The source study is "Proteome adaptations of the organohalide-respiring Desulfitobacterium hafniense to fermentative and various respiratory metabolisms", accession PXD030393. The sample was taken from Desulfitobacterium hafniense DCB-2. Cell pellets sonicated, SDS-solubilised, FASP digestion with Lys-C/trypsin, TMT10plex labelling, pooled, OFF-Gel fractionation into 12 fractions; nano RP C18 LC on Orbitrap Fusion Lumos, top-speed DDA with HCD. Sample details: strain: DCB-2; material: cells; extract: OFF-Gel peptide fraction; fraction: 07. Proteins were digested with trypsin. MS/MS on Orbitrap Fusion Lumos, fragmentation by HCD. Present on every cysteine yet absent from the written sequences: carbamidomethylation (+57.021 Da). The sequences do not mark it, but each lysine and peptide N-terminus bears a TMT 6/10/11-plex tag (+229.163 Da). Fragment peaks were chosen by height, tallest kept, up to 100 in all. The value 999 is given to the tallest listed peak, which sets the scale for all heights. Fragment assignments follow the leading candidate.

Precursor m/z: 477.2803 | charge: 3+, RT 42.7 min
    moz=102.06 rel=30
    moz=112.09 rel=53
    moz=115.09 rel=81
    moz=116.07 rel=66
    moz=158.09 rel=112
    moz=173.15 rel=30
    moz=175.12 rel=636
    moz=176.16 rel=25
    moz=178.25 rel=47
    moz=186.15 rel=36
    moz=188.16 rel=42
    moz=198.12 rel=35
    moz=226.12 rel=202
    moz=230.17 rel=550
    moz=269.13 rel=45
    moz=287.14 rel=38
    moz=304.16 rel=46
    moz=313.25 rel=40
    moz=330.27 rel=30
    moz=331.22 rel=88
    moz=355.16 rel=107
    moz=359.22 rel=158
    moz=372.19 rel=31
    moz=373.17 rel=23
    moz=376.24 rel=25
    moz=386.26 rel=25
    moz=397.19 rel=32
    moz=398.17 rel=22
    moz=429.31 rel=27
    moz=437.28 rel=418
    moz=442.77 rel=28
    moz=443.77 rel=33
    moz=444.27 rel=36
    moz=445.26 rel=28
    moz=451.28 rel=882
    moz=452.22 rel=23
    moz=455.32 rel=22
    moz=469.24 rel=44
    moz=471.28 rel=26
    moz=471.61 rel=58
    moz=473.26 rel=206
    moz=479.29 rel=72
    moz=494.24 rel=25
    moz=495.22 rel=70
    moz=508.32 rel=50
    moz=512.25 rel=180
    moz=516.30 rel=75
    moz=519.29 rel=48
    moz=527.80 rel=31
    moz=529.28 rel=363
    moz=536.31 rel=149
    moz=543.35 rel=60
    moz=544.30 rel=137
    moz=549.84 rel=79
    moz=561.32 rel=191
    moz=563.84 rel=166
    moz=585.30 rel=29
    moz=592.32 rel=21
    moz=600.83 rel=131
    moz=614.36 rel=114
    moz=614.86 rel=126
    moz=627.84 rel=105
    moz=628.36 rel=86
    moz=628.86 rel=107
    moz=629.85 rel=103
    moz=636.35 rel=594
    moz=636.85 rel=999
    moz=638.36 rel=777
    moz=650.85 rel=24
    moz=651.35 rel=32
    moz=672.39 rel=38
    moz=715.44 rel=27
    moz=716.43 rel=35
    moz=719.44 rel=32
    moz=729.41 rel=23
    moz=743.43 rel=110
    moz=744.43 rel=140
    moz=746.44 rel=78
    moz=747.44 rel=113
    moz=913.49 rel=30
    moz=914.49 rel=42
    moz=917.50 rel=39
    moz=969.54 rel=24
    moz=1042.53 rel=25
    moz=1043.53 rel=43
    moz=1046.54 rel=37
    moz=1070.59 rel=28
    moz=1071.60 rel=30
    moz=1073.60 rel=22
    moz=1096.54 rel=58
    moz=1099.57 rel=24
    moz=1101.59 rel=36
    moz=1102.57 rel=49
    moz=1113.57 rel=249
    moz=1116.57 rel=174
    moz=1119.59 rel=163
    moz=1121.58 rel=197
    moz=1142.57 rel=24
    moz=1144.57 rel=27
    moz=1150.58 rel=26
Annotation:
175.12 → y(1)
304.16 → y(2)
529.28 → y(4)
443.77 → y(5)^2+
479.29 → y(6)^2+
536.31 → y(7)^2+
359.22 → b(1)
473.26 → b(2)
544.30 → b(3)
451.28 → b(4)^2+
563.84 → b(6)^2+
628.36 → b(7)^2+
158.09 → y(1)-NH3
287.14 → y(2)-NH3
512.25 → y(4)-NH3
527.80 → y(7)-NH3^2+
442.77 → b(4)-NH3^2+
331.22 → a(1)
445.26 → a(2)
516.30 → a(3)
471.28 → parent-H2O^3+
471.61 → parent-NH3^3+
355.16 → int PQE
543.35 → int NAK
102.06 → immonium E
112.09 → immonium R-NH3
230.17 → cleaved tag
444.27 → y(5)^2+ isotope
628.86 → b(7)^2+ isotope
Peptide matches:
1. ENAKPQER | 0.99
Calculated mass: 1428.8091 Da; Precursor mass error: +7.0 ppm; Explained intensity: 40%; Backbone bonds with an ion: 6 of 7; Species: Desulfitobacterium hafniense; Observed mass: 1428.819 Da